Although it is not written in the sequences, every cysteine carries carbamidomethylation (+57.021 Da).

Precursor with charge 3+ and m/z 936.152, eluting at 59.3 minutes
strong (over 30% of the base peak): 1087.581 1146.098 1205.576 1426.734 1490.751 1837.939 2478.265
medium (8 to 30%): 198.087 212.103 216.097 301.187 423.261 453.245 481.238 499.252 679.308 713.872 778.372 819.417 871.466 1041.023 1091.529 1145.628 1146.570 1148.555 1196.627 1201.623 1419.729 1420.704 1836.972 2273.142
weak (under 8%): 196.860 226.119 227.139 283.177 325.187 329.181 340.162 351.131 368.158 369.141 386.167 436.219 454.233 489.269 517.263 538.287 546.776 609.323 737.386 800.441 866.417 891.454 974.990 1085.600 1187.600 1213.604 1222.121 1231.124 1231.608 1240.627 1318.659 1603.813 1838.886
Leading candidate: GTGLSTPINQPHLATLGGPQEQADYLK
Confidence: 99%
Other candidates: none close
Chemical formula: C123H196N34O41
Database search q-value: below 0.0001
Protein match: AB hydrolase-1 domain-containing protein (SMACR_00373, A0A8S8ZJ94)
Residues: 113-139
Neutral mass: 2805.434 Da
Order not shown by the fragments: G1-G3, S5-T6, P7-Q10, P11-H12, P19-Q20, Y25-K27
Assigned peaks: 198.09: b3-H2O, 212.10: internal GGP, 216.10: b3, 301.19: a4, 325.19: internal PIN, 329.18: b4, 340.16: internal NQP, 368.16: internal QEQ-H2O, 386.17: internal QEQ, 423.26: y3, 453.25: internal PINQ, 489.27: a6, 499.25: b6-H2O, 517.26: b6, 538.29: y4, 609.32: y5, 737.39: y6, 866.42: y7, 974.99: y18-NH3^2, 1091.53: y9, 1148.56: y10, 1187.60: y22-NH3^2, 1205.58: y11, 1231.12: y23-NH3^2, 1318.66: y12, 1419.73: y13, 1490.75: y14, 1603.81: y15, 1837.94: y17, 2273.14: y21-NH3, 2478.27: y23
Likely co-fragmented peptide: FSPNPQNPVIVSSGWDK [z=2] - 778.37: y7, 891.45: y8, 1087.58: y10, 1201.62: y11, 1426.73: y13

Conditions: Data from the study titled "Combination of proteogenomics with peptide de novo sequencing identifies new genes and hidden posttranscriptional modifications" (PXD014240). The sample was sourced from Sordaria macrospora. Experimental condition: strain: R19027 (wild type); genotype: wild type; genome: PRJNA391581; material: mycelium; time: 7 days; medium: BMM liquid medium; method: trypsin digestion, pH 8. The digesting enzyme was trypsin.